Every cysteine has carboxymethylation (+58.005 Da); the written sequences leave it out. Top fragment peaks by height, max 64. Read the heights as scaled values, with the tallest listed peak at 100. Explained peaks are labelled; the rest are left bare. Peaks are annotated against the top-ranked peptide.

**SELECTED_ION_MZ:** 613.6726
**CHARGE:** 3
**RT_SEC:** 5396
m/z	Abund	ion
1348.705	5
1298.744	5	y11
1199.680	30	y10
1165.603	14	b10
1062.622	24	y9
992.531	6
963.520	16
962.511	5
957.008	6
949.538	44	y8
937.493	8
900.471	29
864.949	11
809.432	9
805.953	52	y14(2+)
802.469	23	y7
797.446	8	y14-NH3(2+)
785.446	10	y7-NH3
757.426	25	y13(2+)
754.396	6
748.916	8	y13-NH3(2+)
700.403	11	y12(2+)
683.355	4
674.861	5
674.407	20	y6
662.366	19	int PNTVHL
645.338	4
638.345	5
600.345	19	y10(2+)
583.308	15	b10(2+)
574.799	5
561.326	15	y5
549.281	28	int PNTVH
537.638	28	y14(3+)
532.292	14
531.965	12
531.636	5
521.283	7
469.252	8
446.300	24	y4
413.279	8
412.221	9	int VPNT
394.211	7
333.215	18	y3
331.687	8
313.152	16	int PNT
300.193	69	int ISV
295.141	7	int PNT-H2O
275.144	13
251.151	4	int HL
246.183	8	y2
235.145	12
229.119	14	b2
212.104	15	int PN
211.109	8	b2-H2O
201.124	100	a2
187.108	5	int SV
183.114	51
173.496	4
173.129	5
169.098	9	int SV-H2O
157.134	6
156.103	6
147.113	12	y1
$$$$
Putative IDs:
1. EVPNTVHLFQLDISVK - high
Modified residues: none | Elemental formula: C84H135N21O25 | Calculated monoisotopic mass: 1837.9938 Da | Mass error: +1.2 ppm | Intensity explained: 71% | Cleavages seen: 14 of 15 | Measured neutral mass: 1837.996 Da

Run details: In terms of species, the sample is from Sus scrofa. The sample: material: vocal fold; treatment: decellularized. Cleavage enzyme: trypsin. Instrument of acquisition: Orbitrap Fusion.